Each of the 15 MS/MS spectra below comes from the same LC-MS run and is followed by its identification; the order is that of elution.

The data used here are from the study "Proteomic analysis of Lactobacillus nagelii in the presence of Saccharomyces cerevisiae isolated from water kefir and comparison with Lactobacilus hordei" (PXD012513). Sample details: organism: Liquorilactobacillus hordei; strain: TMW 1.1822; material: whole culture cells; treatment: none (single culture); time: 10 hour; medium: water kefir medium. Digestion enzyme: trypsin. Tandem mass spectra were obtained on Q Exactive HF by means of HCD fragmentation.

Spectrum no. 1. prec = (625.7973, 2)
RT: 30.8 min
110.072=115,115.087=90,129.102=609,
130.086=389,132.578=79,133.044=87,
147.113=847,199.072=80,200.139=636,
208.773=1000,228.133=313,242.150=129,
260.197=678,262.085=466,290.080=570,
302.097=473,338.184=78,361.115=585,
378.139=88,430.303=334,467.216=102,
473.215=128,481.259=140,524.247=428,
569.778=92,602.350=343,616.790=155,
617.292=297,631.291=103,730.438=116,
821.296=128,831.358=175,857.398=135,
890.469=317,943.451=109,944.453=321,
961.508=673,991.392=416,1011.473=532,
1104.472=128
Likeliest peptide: C(cam)EAC(cam)KGDGIIK
Chance of being right: 99%
Lower-ranked matches: none
Fragment annotation: 129.102 (y1-H2O); 130.086 (y1-NH3); 133.044 (a1); 147.113 (y1); 260.197 (y2); 262.085 (a2); 290.080 (b2); 361.115 (b3); 430.303 (y4); 481.259 (y9^2+); 602.350 (y6); 616.790 (parent-H2O^2+); 617.292 (parent-NH3^2+); 730.438 (y7); 821.296 (b7); 890.469 (y8); 961.508 (y9); 991.392 (b9); 1104.472 (b10)

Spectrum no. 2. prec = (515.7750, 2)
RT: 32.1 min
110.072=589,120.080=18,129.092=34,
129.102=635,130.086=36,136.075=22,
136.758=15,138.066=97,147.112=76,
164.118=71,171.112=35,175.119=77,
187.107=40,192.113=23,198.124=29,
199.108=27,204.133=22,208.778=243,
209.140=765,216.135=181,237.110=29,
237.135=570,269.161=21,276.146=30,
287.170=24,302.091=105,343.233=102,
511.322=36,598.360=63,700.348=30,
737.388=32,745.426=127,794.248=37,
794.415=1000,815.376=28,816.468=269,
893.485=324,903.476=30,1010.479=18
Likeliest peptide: HVGSGTFVAR
Chance of being right: 90%
Lower-ranked matches: none
Fragment annotation: 110.072 (immonium H); 120.080 (immonium F); 171.112 (internal VA); 175.119 (y1); 209.140 (a2); 237.135 (b2); 276.146 (b3-H2O); 737.388 (y7); 794.415 (y8); 893.485 (y9)
Likely also present: SKAFSPAPVK/2 at m/z 516.30, with 147.112 (y1); 216.135 (b2); 287.170 (b3); 343.233 (y3); 511.322 (y5); 598.360 (y6); 745.426 (y7)

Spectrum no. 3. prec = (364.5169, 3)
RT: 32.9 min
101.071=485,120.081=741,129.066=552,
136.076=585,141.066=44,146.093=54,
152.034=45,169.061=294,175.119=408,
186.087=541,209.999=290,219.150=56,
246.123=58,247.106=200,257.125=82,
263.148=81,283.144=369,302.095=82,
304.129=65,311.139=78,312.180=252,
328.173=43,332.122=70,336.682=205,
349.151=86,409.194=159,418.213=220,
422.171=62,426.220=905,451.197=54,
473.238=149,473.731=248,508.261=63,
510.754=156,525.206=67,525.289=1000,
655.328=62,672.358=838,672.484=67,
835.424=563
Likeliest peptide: AGQYFVNHR
Chance of being right: 99%
Lower-ranked matches: none
Fragment annotation: 101.071 (a2); 120.081 (immonium F); 129.066 (b2); 136.076 (immonium Y); 175.119 (y1); 186.087 (internal GQ); 257.125 (b3); 263.148 (y4^2+); 283.144 (internal YF-CO); 311.139 (internal YF); 312.180 (y2); 336.682 (y5^2+); 349.151 (internal GQY); 409.194 (y3-NH3); 418.213 (y6^2+); 426.220 (y3); 473.731 (y7-NH3^2+); 508.261 (y4-NH3); 510.754 (y8^2+); 525.289 (y4); 655.328 (y5-NH3); 672.358 (y5); 835.424 (y6)

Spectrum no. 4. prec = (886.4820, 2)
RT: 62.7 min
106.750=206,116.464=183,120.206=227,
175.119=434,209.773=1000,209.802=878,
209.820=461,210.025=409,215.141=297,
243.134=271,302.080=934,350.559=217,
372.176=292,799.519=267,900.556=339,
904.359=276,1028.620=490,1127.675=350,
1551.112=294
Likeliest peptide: LEETGDVQTGINIVKR
Chance of being right: 90%
Lower-ranked matches: none
Fragment annotation: 175.119 (y1); 215.141 (a2); 243.134 (b2); 372.176 (b3); 799.519 (y7); 900.556 (y8); 1028.620 (y9); 1127.675 (y10)

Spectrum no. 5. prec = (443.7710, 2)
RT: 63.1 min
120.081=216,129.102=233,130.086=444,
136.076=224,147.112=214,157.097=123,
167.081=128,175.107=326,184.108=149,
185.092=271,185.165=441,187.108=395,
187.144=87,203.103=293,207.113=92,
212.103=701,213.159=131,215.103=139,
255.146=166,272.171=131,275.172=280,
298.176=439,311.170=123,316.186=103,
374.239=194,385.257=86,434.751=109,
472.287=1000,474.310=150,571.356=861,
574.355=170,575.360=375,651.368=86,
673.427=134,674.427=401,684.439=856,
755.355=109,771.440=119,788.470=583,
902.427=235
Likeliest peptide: TTLVSIPR
Chance of being right: 99%
Lower-ranked matches: none
Fragment annotation: 175.107 (a2); 185.092 (b2-H2O); 185.165 (internal LV-CO); 187.108 (internal VS); 203.103 (b2); 213.159 (internal LV); 255.146 (y2-NH3); 272.171 (y2); 298.176 (b3-H2O); 316.186 (b3); 385.257 (y3); 472.287 (y4); 571.356 (y5); 684.439 (y6)

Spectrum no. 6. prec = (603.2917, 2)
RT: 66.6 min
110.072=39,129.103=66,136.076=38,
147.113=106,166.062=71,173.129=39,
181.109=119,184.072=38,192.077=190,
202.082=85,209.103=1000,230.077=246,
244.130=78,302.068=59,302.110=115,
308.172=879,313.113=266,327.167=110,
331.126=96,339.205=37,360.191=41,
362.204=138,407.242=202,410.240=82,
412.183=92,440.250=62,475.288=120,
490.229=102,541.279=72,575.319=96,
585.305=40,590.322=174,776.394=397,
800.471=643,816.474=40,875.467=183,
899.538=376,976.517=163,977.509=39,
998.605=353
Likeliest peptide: NDTVWDLSQK
Chance of being right: 99%
Lower-ranked matches: none
Fragment annotation: 129.103 (y1-H2O); 147.113 (y1); 202.082 (a2); 230.077 (b2); 313.113 (b3-H2O); 331.126 (b3); 362.204 (y3); 412.183 (b4-H2O); 475.288 (y4); 776.394 (y6); 875.467 (y7); 976.517 (y8)
Likely also present: AHVVPIAQMIK/2 at m/z 603.85, with 209.103 (b2); 308.172 (b3); 407.242 (b4); 800.471 (y7); 816.474 (b8); 899.538 (y8); 998.605 (y9)

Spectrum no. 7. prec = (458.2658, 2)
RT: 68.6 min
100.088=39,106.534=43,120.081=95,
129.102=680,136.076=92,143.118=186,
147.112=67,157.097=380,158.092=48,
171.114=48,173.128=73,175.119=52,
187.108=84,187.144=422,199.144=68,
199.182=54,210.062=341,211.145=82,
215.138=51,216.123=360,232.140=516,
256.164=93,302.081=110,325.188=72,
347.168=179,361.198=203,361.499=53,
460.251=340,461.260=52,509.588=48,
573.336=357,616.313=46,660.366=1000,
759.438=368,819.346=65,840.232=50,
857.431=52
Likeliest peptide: GVVSLIDGR
Chance of being right: 99%
Lower-ranked matches: none
Fragment annotation: 129.102 (a2); 157.097 (b2); 158.092 (y1-NH3); 175.119 (y1); 187.108 (internal VS); 199.144 (internal VV); 232.140 (y2); 256.164 (b3); 325.188 (b4-H2O); 347.168 (y3); 460.251 (y4); 573.336 (y5); 660.366 (y6); 759.438 (y7)

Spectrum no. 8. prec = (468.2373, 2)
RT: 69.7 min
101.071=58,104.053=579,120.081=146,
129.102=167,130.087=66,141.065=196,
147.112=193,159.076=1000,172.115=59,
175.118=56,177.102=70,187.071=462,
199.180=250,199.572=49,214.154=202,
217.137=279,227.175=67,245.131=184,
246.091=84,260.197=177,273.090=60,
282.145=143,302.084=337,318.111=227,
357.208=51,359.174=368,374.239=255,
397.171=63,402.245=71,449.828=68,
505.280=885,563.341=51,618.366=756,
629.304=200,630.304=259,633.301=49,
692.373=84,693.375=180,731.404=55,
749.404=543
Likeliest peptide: DAMIMNLK
Chance of being right: 99%
Lower-ranked matches: none
Fragment annotation: 104.053 (immonium M); 129.102 (y1-H2O); 130.087 (y1-NH3); 147.112 (y1); 159.076 (a2); 187.071 (b2); 217.137 (internal MI-CO); 245.131 (internal MI); 246.091 (internal MN); 260.197 (y2); 318.111 (b3); 359.174 (internal IMN); 374.239 (y3); 505.280 (y4); 618.366 (y5); 749.404 (y6)

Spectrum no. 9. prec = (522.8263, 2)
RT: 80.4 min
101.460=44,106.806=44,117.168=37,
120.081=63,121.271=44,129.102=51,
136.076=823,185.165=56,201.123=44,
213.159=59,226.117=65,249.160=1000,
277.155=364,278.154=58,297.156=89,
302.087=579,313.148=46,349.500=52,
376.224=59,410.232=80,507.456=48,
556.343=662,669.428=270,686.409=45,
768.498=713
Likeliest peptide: YIVLPQALK
Chance of being right: 90%
Lower-ranked matches: none
Fragment annotation: 129.102 (y1-H2O); 136.076 (immonium Y); 185.165 (internal IV-CO); 213.159 (internal IV); 226.117 (internal PQ); 249.160 (a2); 277.155 (b2); 297.156 (internal PQA); 376.224 (b3); 556.343 (y5); 669.428 (y6); 768.498 (y7)

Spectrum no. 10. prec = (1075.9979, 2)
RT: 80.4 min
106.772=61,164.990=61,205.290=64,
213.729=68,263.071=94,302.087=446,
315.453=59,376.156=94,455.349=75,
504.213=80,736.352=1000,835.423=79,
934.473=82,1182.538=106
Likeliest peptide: M(ox)DLQLNNENEVVPEAYEK
Chance of being right: 90%
Lower-ranked matches: none
Fragment annotation: 263.071 (b2); 376.156 (b3); 504.213 (b4); 736.352 (y6); 835.423 (y7)

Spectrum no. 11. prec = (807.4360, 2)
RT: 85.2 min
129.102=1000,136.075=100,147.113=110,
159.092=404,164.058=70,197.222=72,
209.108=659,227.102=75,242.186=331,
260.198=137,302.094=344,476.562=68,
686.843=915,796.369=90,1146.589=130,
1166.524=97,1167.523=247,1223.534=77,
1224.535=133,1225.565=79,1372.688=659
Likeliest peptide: KIPESDEVVDEILK
Chance of being right: 90%
Lower-ranked matches: none
Fragment annotation: 129.102 (y1-H2O); 147.113 (y1); 242.186 (b2); 260.198 (y2); 686.843 (y12^2+); 1146.589 (y10); 1372.688 (y12)

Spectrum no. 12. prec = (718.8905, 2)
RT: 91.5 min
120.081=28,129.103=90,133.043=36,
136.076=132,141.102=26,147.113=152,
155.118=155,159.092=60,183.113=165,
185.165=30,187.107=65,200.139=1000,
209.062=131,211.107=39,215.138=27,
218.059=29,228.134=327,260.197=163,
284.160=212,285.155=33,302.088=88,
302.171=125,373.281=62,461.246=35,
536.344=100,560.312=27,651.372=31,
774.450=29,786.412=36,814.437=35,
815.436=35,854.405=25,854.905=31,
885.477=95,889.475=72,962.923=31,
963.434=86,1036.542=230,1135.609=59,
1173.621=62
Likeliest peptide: STLVFDTLVAQSR
Chance of being right: 99%
Lower-ranked matches: none
Fragment annotation: 120.081 (immonium F); 284.160 (b3-H2O); 302.171 (b3); 461.246 (y4); 560.312 (y5); 774.450 (y7); 889.475 (y8); 1036.542 (y9); 1135.609 (y10)

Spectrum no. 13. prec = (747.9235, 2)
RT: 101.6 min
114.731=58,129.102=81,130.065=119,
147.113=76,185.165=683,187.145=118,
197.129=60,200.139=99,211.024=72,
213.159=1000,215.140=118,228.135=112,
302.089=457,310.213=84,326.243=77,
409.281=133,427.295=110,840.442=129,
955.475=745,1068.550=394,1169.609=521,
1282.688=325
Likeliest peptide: VLLTLDTTGSSLFK
Chance of being right: 90%
Lower-ranked matches: none
Fragment annotation: 129.102 (y1-H2O); 147.113 (y1); 185.165 (a2); 187.145 (internal LT-CO); 197.129 (internal LT-H2O); 213.159 (b2); 215.140 (internal LT); 326.243 (b3); 409.281 (b4-H2O); 427.295 (b4); 840.442 (y8); 955.475 (y9); 1068.550 (y10); 1169.609 (y11); 1282.688 (y12)

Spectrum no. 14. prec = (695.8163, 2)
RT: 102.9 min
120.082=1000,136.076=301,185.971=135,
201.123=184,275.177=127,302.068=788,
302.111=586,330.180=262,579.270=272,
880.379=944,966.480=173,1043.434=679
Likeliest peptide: LSFYWDC(cam)FPR
Chance of being right: 90%
Lower-ranked matches: none
Fragment annotation: 120.082 (immonium F); 136.076 (immonium Y); 201.123 (b2); 302.111 (internal WD); 330.180 (b3-H2O); 579.270 (y4); 880.379 (y6); 1043.434 (y7)

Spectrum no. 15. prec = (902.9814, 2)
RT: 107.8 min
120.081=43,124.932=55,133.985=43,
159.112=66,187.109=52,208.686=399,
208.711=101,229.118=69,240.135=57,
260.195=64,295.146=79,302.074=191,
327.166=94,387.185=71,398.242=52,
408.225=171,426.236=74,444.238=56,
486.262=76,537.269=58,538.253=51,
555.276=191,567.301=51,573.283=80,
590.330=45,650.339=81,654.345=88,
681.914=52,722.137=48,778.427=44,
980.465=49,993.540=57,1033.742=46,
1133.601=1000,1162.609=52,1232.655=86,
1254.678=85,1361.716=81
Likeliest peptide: SVGTVEVPQEAFMAVLK
Chance of being right: 90%
Lower-ranked matches: none
Fragment annotation: 120.081 (immonium F); 159.112 (a2); 187.109 (b2); 229.118 (internal VE); 260.195 (y2); 327.166 (b4-H2O); 387.185 (internal GTVE); 426.236 (b5-H2O); 444.238 (b5); 555.276 (b6-H2O); 567.301 (y10^2+); 573.283 (b6); 654.345 (b7-H2O); 1133.601 (y10); 1232.655 (y11); 1361.716 (y12)